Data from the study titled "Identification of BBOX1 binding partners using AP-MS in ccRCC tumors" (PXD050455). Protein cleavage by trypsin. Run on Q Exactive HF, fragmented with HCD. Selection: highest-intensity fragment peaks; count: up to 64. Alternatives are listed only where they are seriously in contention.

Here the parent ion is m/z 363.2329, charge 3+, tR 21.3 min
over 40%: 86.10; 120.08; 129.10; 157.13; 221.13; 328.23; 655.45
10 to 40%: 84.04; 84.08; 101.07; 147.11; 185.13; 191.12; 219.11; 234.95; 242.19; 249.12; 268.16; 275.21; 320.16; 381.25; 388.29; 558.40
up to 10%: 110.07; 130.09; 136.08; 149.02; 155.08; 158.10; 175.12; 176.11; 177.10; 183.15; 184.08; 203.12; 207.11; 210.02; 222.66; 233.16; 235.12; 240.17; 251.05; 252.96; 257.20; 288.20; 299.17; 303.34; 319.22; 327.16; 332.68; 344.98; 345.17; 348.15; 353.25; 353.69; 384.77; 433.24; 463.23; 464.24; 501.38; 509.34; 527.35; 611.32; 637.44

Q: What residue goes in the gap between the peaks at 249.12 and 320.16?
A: Measured gap 71.04 versus residue mass 71.04: a match to alanine (A).

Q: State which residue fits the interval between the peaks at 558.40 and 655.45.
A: The distance between the peaks is 97.05, which fits the residue mass of proline (P), 97.05.

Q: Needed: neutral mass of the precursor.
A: Using (m/z − 1.00728) × 3, the mass is 1086.677 Da.

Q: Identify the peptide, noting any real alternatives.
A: TFALPGIIKK (99%)

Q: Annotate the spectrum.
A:
84.08 → imm K-NH3
86.10 → imm L/I
120.08 → imm F
129.10 → y1-H2O+
130.09 → y1-NH3+
147.11 → y1+
155.08 → int PG
157.13 → int AL-CO
185.13 → int AL
191.12 → int FA-CO
219.11 → int FA
221.13 → a2+
242.19 → int IK
249.12 → b2+
257.20 → y2-H2O+
268.16 → int LPG
275.21 → y2+
320.16 → b3+
328.23 → y6++
381.25 → int LPGI
384.77 → y7++
388.29 → y3+
433.24 → b4+
501.38 → y4+
509.34 → int PGIIK
558.40 → y5+
655.45 → y6+

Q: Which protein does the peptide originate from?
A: F-BAR domain only protein 2 (FCHO2, Q0JRZ9), residues 289 to 298.

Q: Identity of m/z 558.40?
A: m/z: 558.40 | Ion: y5+ | Description: the last 5 residues (GIIKK), charge 1+

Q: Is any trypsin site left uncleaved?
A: 1 altogether: after K9.

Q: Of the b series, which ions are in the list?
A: b2, b3 and b4.